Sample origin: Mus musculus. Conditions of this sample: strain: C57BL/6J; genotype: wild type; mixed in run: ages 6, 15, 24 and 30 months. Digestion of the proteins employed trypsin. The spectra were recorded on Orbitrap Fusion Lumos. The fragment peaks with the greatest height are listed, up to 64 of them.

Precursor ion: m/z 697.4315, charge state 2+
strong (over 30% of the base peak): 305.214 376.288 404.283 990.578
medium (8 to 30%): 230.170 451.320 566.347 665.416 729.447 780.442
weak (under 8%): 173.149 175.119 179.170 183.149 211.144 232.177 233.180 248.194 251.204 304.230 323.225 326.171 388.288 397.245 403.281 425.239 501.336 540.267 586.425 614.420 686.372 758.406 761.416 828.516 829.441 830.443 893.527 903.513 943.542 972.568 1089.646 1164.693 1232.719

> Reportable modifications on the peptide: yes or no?
Yes, specifically a TMTpro tag on the N-terminus and a TMTpro tag on K7.

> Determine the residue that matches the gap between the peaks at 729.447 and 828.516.
The residue matching the gap of 99.069 is valine (V), residue mass 99.068.

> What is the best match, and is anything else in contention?
1. (+304.21)-VPIDVDK(+304.21) - almost certain, 99%

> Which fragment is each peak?
451.320 (y1), 566.347 (y2), 665.416 (y3), 780.442 (y4), 893.527 (y5), 990.578 (y6), 404.283 (b1), 501.336 (b2), 614.420 (b3), 729.447 (b4), 828.516 (b5), 943.542 (b6), 972.568 (y6-18), 376.288 (a1), 586.425 (a3), 183.149 (internal-PI-28), 211.144 (internal-PI), 326.171 (internal-PID), 425.239 (internal-PIDV), 540.267 (internal-PIDVD), 305.214 (tag ion)

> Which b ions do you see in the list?
b1, b2, b3, b4, b5 and b6.

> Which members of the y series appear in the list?
y1, y2, y3, y4, y5 and y6.

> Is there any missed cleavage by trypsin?
No site was missed.